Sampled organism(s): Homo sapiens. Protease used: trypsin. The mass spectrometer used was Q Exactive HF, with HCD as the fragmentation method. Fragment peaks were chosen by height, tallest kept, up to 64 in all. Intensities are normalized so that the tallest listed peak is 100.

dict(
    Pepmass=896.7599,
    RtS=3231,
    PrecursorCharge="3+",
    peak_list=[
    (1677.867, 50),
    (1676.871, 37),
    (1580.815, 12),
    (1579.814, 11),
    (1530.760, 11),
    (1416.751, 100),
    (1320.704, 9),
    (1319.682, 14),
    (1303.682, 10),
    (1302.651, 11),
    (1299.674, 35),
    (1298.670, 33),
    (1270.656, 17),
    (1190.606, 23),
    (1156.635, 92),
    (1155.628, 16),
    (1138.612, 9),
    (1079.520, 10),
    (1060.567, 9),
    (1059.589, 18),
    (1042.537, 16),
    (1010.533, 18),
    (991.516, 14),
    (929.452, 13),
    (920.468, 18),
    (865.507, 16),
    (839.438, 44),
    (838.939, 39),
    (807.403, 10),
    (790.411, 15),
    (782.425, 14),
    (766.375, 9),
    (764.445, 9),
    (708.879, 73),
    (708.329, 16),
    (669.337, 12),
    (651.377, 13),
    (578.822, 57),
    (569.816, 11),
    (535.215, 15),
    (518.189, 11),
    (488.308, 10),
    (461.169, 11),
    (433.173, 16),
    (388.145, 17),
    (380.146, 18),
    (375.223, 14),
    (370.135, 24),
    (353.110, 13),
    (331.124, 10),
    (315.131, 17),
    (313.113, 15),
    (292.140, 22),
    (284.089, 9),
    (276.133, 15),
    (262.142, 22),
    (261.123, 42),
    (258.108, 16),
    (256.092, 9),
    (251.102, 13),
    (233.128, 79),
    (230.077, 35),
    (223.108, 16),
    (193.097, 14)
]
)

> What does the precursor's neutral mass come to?
From (m/z − 1.00728) × 3 we get 2687.258 Da.

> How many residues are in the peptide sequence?
22 residues long.

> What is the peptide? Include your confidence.
NDTGFQEGYPYPYPH(cam)TLYLLDK (prob. 90%)

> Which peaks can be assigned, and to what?
y11: 1416.751
y9: 1156.635
internal YP-28: 233.128
y11^2: 708.879
y9^2: 578.822
y13 M+1: 1677.867
y13^2 M+1: 839.438
internal YP: 261.123
y13^2: 838.939
y13: 1676.871
b2: 230.077
b4-18: 370.135
internal PH(cam): 292.140
y2: 262.142
y14^2: 920.468
y8: 1059.589
internal QEG: 315.131
b4: 388.145
internal QE: 258.108
y7: 865.507
b3-18: 313.113
internal FQ: 276.133
b5: 535.215
y12^2: 790.411
y3: 375.223
y5: 651.377
internal PH(cam)TLY: 669.337
y12 M+1: 1580.815
y9-18^2: 569.816
b5-17: 518.189
y12: 1579.814
b3: 331.124
y4: 488.308

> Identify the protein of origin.
Large ribosomal subunit protein mL37 (MRPL37, Q9BZE1), residues 275 to 296.

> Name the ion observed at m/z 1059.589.
The peak at m/z 1059.589 is y8: the last 8 residues (HTLYLLDK), charge 1+.